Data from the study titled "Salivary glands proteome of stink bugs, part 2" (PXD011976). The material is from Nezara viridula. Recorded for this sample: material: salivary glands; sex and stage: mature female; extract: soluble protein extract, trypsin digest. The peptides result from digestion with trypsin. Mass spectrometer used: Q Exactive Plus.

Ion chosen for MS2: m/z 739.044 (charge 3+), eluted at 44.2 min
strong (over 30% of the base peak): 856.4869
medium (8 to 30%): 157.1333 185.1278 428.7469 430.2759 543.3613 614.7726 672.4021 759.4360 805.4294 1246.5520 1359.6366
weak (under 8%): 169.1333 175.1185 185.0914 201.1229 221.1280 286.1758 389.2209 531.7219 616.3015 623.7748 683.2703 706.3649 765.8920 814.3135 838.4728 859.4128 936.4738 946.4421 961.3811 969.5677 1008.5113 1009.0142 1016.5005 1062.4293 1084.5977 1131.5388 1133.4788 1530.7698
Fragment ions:
175.1185  y1 +R
430.2759  y4 +AAL
543.3613  y5 +I
672.4021  y6 +E
759.4360  y7 +S
856.4869  y8 +P
428.7469  y8 2+
969.5677  y9 +L
1084.5977  y10 +D
185.1278  b2 +LA
286.1758  b3 +T
859.4128  b8
946.4421  b9 +S
1246.5520  b12 +GQD
623.7748  b12 2+
1359.6366  b13 +L
838.4728  y8-H2O
614.7726  b12-H2O 2+
157.1333  a2
185.0914  int(PS)
Shortlist:
1) LATFMSHASGQDLPSEIAALR - 99%
Molecular formula: C96H155N27O31S | Monoisotopic mass: 2214.1103 Da | Share of listed intensity explained: 73% | Backbone bonds with an ion: 12 of 20 | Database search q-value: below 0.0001 | From protein: Eukaryotic translation initiation factor 3 subunit L (NEZAVI_LOCUS8420, A0A9P0HB90) | Organism: Nezara viridula | Neutral mass: 2214.110 Da | Order not fixed by the main ion series: L1-A2, F4-A8, G10-Q11, A18-L20